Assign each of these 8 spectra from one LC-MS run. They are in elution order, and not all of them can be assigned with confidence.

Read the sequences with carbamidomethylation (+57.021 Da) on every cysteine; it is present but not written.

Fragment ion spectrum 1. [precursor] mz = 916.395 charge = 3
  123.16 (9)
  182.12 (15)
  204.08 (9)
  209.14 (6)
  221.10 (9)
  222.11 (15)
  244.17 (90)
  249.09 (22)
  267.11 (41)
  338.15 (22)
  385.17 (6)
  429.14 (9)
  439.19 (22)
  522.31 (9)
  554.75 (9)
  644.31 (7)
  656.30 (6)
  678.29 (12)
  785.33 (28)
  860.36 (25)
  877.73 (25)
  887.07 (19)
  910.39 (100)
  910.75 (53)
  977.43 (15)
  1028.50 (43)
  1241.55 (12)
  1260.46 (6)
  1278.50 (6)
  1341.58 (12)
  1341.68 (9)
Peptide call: EHATSTS(ph)PSGENKPTDPTADGVEDPK 30%; else EHATSTSPS(ph)GENKPTDPTADGVEDPK 10%; else EHATS(ph)TSPSGENKPTDPTADGVEDPK 10%
Too few site-determining ions to place the modification firmly.
Peaks accounted for (top candidate):
  123.16 (9) <?>
  182.12 (15) <?>
  204.08 (9) <?>
  209.14 (6) <?>
  221.10 (9) <?>
  222.11 (15) <?>
  244.17 (90) <y2>
  249.09 (22) <?>
  267.11 (41) <b2>
  338.15 (22) <b3>
  385.17 (6) <int. DPTA>
  429.14 (9) <?>
  439.19 (22) <b4>
  522.31 (9) <?>
  554.75 (9) <?>
  644.31 (7) <?>
  656.30 (6) <?>
  678.29 (12) <?>
  785.33 (28) <?>
  860.36 (25) <?>
  877.73 (25) <?>
  887.07 (19) <?>
  910.39 (100) <prec-H2O+++>
  910.75 (53) <?>
  977.43 (15) <?>
  1028.50 (43) <y10>
  1241.55 (12) <?>
  1260.46 (6) <b12-H2O>
  1278.50 (6) <?>
  1341.58 (12) <?>
  1341.68 (9) <?>

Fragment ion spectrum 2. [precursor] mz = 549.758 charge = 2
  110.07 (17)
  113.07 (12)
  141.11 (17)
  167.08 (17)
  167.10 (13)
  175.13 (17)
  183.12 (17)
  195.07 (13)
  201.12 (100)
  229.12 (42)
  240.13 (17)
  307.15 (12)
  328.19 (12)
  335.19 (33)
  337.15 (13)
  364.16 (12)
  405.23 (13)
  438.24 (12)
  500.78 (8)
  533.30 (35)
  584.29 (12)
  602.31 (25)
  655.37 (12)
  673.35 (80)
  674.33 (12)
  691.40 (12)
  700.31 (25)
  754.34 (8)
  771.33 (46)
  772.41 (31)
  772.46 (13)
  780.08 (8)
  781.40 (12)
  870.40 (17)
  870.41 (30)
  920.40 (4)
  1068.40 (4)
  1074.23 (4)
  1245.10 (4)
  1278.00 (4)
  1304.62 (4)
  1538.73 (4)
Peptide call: DLVAS(ph)PTSTK 98%
Mods: phosphorylation on S5
Peaks accounted for:
  110.07 (17) <?>
  113.07 (12) <?>
  141.11 (17) <?>
  167.08 (17) <?>
  167.10 (13) <?>
  175.13 (17) <?>
  183.12 (17) <?>
  195.07 (13) <?>
  201.12 (100) <a2>
  229.12 (42) <b2>
  240.13 (17) <?>
  307.15 (12) <?>
  328.19 (12) <b3>
  335.19 (33) <y3>
  337.15 (13) <?>
  364.16 (12) <?>
  405.23 (13) <?>
  438.24 (12) <?>
  500.78 (8) <prec-H3PO4++>
  533.30 (35) <y5>
  584.29 (12) <?>
  602.31 (25) <y6-H3PO4>
  655.37 (12) <?>
  673.35 (80) <y7-H3PO4>
  674.33 (12) <?>
  691.40 (12) <?>
  700.31 (25) <y6>
  754.34 (8) <?>
  771.33 (46) <y7>
  772.41 (31) <y8-H3PO4>
  772.46 (13) <?>
  780.08 (8) <?>
  781.40 (12) <?>
  870.40 (17) <y8>
  870.41 (30) <?>
  920.40 (4) <?>
  1068.40 (4) <?>
  1074.23 (4) <?>
  1245.10 (4) <?>
  1278.00 (4) <?>
  1304.62 (4) <?>
  1538.73 (4) <?>

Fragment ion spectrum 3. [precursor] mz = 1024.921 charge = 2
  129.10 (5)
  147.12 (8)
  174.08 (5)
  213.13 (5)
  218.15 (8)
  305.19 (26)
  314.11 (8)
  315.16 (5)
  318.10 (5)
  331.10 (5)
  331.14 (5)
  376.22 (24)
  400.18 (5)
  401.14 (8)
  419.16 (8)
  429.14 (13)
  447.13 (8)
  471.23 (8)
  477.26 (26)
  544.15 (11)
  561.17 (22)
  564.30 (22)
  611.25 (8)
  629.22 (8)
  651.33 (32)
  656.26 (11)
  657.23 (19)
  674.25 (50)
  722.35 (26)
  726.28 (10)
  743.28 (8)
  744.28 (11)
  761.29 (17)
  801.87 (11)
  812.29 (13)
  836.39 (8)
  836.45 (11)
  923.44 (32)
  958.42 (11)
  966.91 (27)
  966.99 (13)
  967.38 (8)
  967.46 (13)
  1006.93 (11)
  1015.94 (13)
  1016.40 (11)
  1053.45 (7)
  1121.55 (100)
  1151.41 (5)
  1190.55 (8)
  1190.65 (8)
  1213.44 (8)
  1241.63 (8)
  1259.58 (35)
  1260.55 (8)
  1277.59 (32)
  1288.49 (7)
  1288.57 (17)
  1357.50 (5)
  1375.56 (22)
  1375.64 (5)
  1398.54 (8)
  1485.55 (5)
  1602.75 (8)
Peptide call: DDSENLSS(ph)PTSNASSTASAK 98%
Mods: phosphorylation on S8
Peaks accounted for:
  129.10 (5) <?>
  147.12 (8) <y1>
  174.08 (5) <?>
  213.13 (5) <?>
  218.15 (8) <y2>
  305.19 (26) <y3>
  314.11 (8) <?>
  315.16 (5) <?>
  318.10 (5) <b3>
  331.10 (5) <?>
  331.14 (5) <?>
  376.22 (24) <y4>
  400.18 (5) <?>
  401.14 (8) <?>
  419.16 (8) <?>
  429.14 (13) <?>
  447.13 (8) <b4>
  471.23 (8) <?>
  477.26 (26) <y5>
  544.15 (11) <b5-NH3>
  561.17 (22) <b5>
  564.30 (22) <y6>
  611.25 (8) <?>
  629.22 (8) <?>
  651.33 (32) <y7>
  656.26 (11) <b6-H2O>
  657.23 (19) <b6-NH3>
  674.25 (50) <b6>
  722.35 (26) <?>
  726.28 (10) <?>
  743.28 (8) <b7-H2O>
  744.28 (11) <b7-NH3>
  761.29 (17) <b7>
  801.87 (11) <?>
  812.29 (13) <?>
  836.39 (8) <?>
  836.45 (11) <?>
  923.44 (32) <y10>
  958.42 (11) <?>
  966.91 (27) <?>
  966.99 (13) <?>
  967.38 (8) <?>
  967.46 (13) <?>
  1006.93 (11) <?>
  1015.94 (13) <?>
  1016.40 (11) <prec-NH3++>
  1053.45 (7) <?>
  1121.55 (100) <y12>
  1151.41 (5) <?>
  1190.55 (8) <y13-H3PO4>
  1190.65 (8) <?>
  1213.44 (8) <b11>
  1241.63 (8) <?>
  1259.58 (35) <?>
  1260.55 (8) <?>
  1277.59 (32) <y14-H3PO4>
  1288.49 (7) <?>
  1288.57 (17) <y13>
  1357.50 (5) <?>
  1375.56 (22) <y14>
  1375.64 (5) <?>
  1398.54 (8) <?>
  1485.55 (5) <b14>
  1602.75 (8) <?>

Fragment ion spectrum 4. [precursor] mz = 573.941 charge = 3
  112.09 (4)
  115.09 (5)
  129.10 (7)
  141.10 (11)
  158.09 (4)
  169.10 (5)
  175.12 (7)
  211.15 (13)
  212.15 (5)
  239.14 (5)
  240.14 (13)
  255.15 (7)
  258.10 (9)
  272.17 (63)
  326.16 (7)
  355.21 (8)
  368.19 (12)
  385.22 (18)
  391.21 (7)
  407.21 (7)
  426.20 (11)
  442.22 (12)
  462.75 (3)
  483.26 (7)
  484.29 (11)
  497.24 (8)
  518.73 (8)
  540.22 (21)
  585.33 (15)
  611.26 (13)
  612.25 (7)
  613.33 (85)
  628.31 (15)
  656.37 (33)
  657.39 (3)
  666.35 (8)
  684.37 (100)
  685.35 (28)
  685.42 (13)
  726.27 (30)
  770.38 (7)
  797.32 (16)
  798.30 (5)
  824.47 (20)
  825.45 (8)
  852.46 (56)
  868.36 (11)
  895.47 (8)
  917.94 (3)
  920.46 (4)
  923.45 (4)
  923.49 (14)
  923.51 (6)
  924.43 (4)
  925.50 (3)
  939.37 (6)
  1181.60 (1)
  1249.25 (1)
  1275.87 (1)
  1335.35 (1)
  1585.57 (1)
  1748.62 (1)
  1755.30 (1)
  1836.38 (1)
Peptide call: RVEVEAPAAADAST(ph)PR 95%; else RVEVEAPAAADAS(ph)TPR 5%
Too few site-determining ions to place the modification firmly.
Mods: phosphorylation on T14
Peaks accounted for (top candidate):
  112.09 (4) <?>
  115.09 (5) <?>
  129.10 (7) <?>
  141.10 (11) <int. AP-CO>
  158.09 (4) <y1-NH3>
  169.10 (5) <int. AP>
  175.12 (7) <y1>
  211.15 (13) <?>
  212.15 (5) <?>
  239.14 (5) <?>
  240.14 (13) <?>
  255.15 (7) <y2-NH3>
  258.10 (9) <?>
  272.17 (63) <y2>
  326.16 (7) <?>
  355.21 (8) <y3-H3PO4>
  368.19 (12) <b3-NH3>
  385.22 (18) <b3>
  391.21 (7) <b7++>
  407.21 (7) <?>
  426.20 (11) <int. PAAAD>
  442.22 (12) <?>
  462.75 (3) <?>
  483.26 (7) <?>
  484.29 (11) <b4>
  497.24 (8) <int. PAAADA>
  518.73 (8) <y10++>
  540.22 (21) <y4>
  585.33 (15) <?>
  611.26 (13) <y5>
  612.25 (7) <?>
  613.33 (85) <b5>
  628.31 (15) <y6-H3PO4>
  656.37 (33) <a6>
  657.39 (3) <?>
  666.35 (8) <b6-H2O>
  684.37 (100) <b6>
  685.35 (28) <?>
  685.42 (13) <?>
  726.27 (30) <y6>
  770.38 (7) <y8-H3PO4>
  797.32 (16) <y7>
  798.30 (5) <?>
  824.47 (20) <?>
  825.45 (8) <?>
  852.46 (56) <b8>
  868.36 (11) <y8>
  895.47 (8) <?>
  917.94 (3) <?>
  920.46 (4) <?>
  923.45 (4) <?>
  923.49 (14) <b9>
  923.51 (6) <?>
  924.43 (4) <?>
  925.50 (3) <?>
  939.37 (6) <?>
  1181.60 (1) <?>
  1249.25 (1) <?>
  1275.87 (1) <?>
  1335.35 (1) <?>
  1585.57 (1) <?>
  1748.62 (1) <?>
  1755.30 (1) <?>
  1836.38 (1) <?>

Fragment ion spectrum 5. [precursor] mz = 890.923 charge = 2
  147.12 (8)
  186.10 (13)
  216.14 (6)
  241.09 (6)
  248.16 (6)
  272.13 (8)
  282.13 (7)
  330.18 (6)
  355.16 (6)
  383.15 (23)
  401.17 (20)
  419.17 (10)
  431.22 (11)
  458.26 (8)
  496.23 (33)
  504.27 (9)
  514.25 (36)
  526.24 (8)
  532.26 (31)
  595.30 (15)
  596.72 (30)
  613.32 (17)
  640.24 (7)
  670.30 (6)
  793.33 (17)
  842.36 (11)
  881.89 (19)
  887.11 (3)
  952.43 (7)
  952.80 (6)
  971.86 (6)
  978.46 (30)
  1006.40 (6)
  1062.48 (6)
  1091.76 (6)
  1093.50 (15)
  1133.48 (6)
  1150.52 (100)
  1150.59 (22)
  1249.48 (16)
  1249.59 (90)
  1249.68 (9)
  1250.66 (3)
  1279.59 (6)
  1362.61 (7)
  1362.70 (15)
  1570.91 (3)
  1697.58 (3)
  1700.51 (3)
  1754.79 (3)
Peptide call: ESTTIVGDGSTQEEVTK 90%
Mods: none
Peaks accounted for:
  147.12 (8) <?>
  186.10 (13) <?>
  216.14 (6) <?>
  241.09 (6) <?>
  248.16 (6) <y2>
  272.13 (8) <int. VGD>
  282.13 (7) <?>
  330.18 (6) <?>
  355.16 (6) <?>
  383.15 (23) <?>
  401.17 (20) <b4-H2O>
  419.17 (10) <b4>
  431.22 (11) <?>
  458.26 (8) <y4-H2O>
  496.23 (33) <?>
  504.27 (9) <a5>
  514.25 (36) <b5-H2O>
  526.24 (8) <?>
  532.26 (31) <b5>
  595.30 (15) <?>
  596.72 (30) <?>
  613.32 (17) <b6-H2O>
  640.24 (7) <?>
  670.30 (6) <?>
  793.33 (17) <?>
  842.36 (11) <?>
  881.89 (19) <?>
  887.11 (3) <?>
  952.43 (7) <?>
  952.80 (6) <?>
  971.86 (6) <?>
  978.46 (30) <y9>
  1006.40 (6) <?>
  1062.48 (6) <?>
  1091.76 (6) <?>
  1093.50 (15) <y10>
  1133.48 (6) <y11-NH3>
  1150.52 (100) <y11>
  1150.59 (22) <?>
  1249.48 (16) <?>
  1249.59 (90) <y12>
  1249.68 (9) <?>
  1250.66 (3) <?>
  1279.59 (6) <?>
  1362.61 (7) <?>
  1362.70 (15) <y13>
  1570.91 (3) <?>
  1697.58 (3) <?>
  1700.51 (3) <?>
  1754.79 (3) <?>

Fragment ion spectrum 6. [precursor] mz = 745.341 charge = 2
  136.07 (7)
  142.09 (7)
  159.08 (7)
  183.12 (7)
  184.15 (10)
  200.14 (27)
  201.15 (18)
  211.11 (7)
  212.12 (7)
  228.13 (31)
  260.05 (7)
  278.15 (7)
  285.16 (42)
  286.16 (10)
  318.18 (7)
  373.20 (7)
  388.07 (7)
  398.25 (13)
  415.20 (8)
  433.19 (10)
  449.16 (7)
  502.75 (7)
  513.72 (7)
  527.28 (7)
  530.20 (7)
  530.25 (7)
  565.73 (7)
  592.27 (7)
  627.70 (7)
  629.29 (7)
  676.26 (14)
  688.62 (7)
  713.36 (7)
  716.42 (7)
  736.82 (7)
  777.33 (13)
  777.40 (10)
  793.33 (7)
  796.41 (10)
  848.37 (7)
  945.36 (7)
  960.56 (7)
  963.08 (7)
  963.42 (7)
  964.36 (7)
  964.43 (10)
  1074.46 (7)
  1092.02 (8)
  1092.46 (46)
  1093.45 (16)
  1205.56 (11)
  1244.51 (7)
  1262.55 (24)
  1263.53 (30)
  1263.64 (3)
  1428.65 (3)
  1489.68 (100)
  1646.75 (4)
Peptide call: NLGLEDATENDGNK 99%
Mods: none
Peaks accounted for:
  136.07 (7) <?>
  142.09 (7) <?>
  159.08 (7) <?>
  183.12 (7) <?>
  184.15 (10) <?>
  200.14 (27) <a2>
  201.15 (18) <?>
  211.11 (7) <b2-NH3>
  212.12 (7) <?>
  228.13 (31) <b2>
  260.05 (7) <?>
  278.15 (7) <?>
  285.16 (42) <b3>
  286.16 (10) <?>
  318.18 (7) <y3>
  373.20 (7) <?>
  388.07 (7) <?>
  398.25 (13) <?>
  415.20 (8) <y4-H2O>
  433.19 (10) <?>
  449.16 (7) <?>
  502.75 (7) <?>
  513.72 (7) <?>
  527.28 (7) <b5>
  530.20 (7) <?>
  530.25 (7) <?>
  565.73 (7) <?>
  592.27 (7) <?>
  627.70 (7) <?>
  629.29 (7) <?>
  676.26 (14) <?>
  688.62 (7) <?>
  713.36 (7) <?>
  716.42 (7) <?>
  736.82 (7) <prec-NH3++>
  777.33 (13) <y7>
  777.40 (10) <?>
  793.33 (7) <?>
  796.41 (10) <?>
  848.37 (7) <y8>
  945.36 (7) <?>
  960.56 (7) <?>
  963.08 (7) <?>
  963.42 (7) <y9>
  964.36 (7) <?>
  964.43 (10) <?>
  1074.46 (7) <?>
  1092.02 (8) <?>
  1092.46 (46) <y10>
  1093.45 (16) <?>
  1205.56 (11) <?>
  1244.51 (7) <?>
  1262.55 (24) <y12>
  1263.53 (30) <?>
  1263.64 (3) <?>
  1428.65 (3) <?>
  1489.68 (100) <prec>
  1646.75 (4) <?>

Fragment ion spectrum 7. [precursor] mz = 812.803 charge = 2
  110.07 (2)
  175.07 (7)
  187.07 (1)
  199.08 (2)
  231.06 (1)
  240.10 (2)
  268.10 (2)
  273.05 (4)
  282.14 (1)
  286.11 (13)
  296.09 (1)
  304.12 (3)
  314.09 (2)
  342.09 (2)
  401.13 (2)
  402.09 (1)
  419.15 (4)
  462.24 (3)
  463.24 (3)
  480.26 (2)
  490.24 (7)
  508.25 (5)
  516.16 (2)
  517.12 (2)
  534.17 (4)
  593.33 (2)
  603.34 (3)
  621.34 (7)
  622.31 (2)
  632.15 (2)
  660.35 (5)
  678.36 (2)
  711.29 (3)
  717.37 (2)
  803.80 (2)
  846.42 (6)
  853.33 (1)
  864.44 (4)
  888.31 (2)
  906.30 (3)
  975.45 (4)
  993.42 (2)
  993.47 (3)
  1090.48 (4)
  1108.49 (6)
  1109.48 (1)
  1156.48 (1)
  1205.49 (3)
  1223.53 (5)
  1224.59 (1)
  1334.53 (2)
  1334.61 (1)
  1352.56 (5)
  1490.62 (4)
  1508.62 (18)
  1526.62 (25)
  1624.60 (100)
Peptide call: EGLAHLGGEEDDES(ph)S 85%; else EGLAHLGGEEDDESS(ph) 10%
Too few site-determining ions to place the modification firmly.
Mods: phosphorylation on S14
Peaks accounted for (top candidate):
  110.07 (2) <imm H>
  175.07 (7) <y2-H3PO4>
  187.07 (1) <b2>
  199.08 (2) <?>
  231.06 (1) <?>
  240.10 (2) <?>
  268.10 (2) <?>
  273.05 (4) <y2>
  282.14 (1) <b3-H2O>
  286.11 (13) <?>
  296.09 (1) <?>
  304.12 (3) <y3-H3PO4>
  314.09 (2) <?>
  342.09 (2) <?>
  401.13 (2) <?>
  402.09 (1) <y3>
  419.15 (4) <y4-H3PO4>
  462.24 (3) <?>
  463.24 (3) <?>
  480.26 (2) <?>
  490.24 (7) <b5-H2O>
  508.25 (5) <b5>
  516.16 (2) <?>
  517.12 (2) <y4>
  534.17 (4) <y5-H3PO4>
  593.33 (2) <?>
  603.34 (3) <b6-H2O>
  621.34 (7) <b6>
  622.31 (2) <?>
  632.15 (2) <y5>
  660.35 (5) <b7-H2O>
  678.36 (2) <b7>
  711.29 (3) <b14-H3PO4++>
  717.37 (2) <b8-H2O>
  803.80 (2) <prec-H2O++>
  846.42 (6) <b9-H2O>
  853.33 (1) <?>
  864.44 (4) <?>
  888.31 (2) <?>
  906.30 (3) <y9-H3PO4>
  975.45 (4) <b10-H2O>
  993.42 (2) <?>
  993.47 (3) <b10>
  1090.48 (4) <b11-H2O>
  1108.49 (6) <b11>
  1109.48 (1) <?>
  1156.48 (1) <?>
  1205.49 (3) <?>
  1223.53 (5) <b12>
  1224.59 (1) <?>
  1334.53 (2) <?>
  1334.61 (1) <?>
  1352.56 (5) <b13>
  1490.62 (4) <?>
  1508.62 (18) <?>
  1526.62 (25) <?>
  1624.60 (100) <prec>

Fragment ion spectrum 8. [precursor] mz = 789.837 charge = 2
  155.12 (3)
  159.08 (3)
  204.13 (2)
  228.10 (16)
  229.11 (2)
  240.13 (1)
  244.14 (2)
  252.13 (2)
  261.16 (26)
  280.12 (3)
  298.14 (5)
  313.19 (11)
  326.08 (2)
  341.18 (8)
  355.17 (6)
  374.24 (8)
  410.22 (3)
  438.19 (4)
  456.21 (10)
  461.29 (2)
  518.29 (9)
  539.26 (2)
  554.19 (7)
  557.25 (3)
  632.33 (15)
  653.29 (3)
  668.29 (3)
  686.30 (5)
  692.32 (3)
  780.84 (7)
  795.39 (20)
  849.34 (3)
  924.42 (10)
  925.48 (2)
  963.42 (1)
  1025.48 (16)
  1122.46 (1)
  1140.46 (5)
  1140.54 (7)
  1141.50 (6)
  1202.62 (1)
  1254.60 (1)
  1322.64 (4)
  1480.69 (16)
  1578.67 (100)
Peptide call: TGS(ph)LDTEYNGSIGGK 95%
Mods: phosphorylation on S3
Peaks accounted for:
  155.12 (3) <?>
  159.08 (3) <b2>
  204.13 (2) <y2>
  228.10 (16) <b3-H3PO4>
  229.11 (2) <?>
  240.13 (1) <?>
  244.14 (2) <?>
  252.13 (2) <?>
  261.16 (26) <y3>
  280.12 (3) <?>
  298.14 (5) <?>
  313.19 (11) <?>
  326.08 (2) <?>
  341.18 (8) <b4-H3PO4>
  355.17 (6) <?>
  374.24 (8) <y4>
  410.22 (3) <?>
  438.19 (4) <?>
  456.21 (10) <b5-H3PO4>
  461.29 (2) <?>
  518.29 (9) <y6>
  539.26 (2) <?>
  554.19 (7) <b5>
  557.25 (3) <b6-H3PO4>
  632.33 (15) <y7>
  653.29 (3) <?>
  668.29 (3) <?>
  686.30 (5) <b7-H3PO4>
  692.32 (3) <?>
  780.84 (7) <prec-H2O++>
  795.39 (20) <y8>
  849.34 (3) <?>
  924.42 (10) <y9>
  925.48 (2) <?>
  963.42 (1) <b9-H3PO4>
  1025.48 (16) <y10>
  1122.46 (1) <?>
  1140.46 (5) <?>
  1140.54 (7) <?>
  1141.50 (6) <?>
  1202.62 (1) <?>
  1254.60 (1) <?>
  1322.64 (4) <y13-H3PO4>
  1480.69 (16) <?>
  1578.67 (100) <prec>

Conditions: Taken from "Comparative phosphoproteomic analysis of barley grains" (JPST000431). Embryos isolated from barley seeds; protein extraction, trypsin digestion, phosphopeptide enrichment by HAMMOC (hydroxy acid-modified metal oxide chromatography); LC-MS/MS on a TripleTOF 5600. Sample details: organism: Hordeum vulgare; material: seed embryo; extract: phosphopeptide enrichment (HAMMOC). Proteolytic enzyme: trypsin. Spectra from TripleTOF 5600.